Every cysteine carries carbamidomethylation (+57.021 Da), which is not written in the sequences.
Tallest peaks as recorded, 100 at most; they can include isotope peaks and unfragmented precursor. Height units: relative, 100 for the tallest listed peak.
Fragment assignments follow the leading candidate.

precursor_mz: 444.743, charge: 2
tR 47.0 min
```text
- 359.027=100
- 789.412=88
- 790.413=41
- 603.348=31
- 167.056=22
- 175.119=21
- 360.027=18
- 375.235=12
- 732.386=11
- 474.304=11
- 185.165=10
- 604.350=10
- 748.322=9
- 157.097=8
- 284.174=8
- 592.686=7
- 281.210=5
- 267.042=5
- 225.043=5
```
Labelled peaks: 175.12 y(1) +R, 375.24 y(3) +LS, 474.30 y(4) +V, 603.35 y(5) +E, 732.39 y(6) +E, 789.41 y(7) +G, 157.10 b(2) +VG, 604.35 y(5) 13C, 790.41 y(7) 13C
Peptide candidates:
1) VGEEVLSR (high)
Mods: none
Chemical formula: C37H65N11O14
Monoisotopic mass: 887.4712 Da
Explained intensity: 55%
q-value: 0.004
Order not shown by the fragments: L6-S7

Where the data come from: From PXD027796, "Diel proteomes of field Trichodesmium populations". Sample conditions: organism: Trichodesmium; material: colonies of mixed morphology; setting: open ocean surface, subtropical Atlantic; extract: SDS protein extract, tryptic digest. Enzyme used for proteolysis: trypsin. Measurements were performed with Q Exactive HF as the instrument.